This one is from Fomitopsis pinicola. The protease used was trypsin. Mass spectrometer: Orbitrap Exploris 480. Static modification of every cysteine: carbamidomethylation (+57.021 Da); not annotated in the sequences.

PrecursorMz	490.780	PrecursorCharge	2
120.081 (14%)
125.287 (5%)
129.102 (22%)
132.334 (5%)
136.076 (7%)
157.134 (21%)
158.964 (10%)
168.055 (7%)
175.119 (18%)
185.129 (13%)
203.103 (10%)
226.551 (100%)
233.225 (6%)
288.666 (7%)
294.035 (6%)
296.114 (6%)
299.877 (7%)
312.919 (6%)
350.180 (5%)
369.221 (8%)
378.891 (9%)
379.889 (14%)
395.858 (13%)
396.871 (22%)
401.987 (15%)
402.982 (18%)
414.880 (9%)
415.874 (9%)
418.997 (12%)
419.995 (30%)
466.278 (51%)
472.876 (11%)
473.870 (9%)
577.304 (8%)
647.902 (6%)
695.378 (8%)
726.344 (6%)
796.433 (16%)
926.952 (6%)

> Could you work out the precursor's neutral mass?
979.545 Da, found by subtracting 1.00728 from the m/z and multiplying the difference by 2.

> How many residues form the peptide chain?
9 residues long.

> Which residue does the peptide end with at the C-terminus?
R (arginine).

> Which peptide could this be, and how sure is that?
ALTTQPPPR (prob. 99%)

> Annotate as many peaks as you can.
a2	157.13
y1	175.12
b2	185.13
y4	466.28
y7	796.43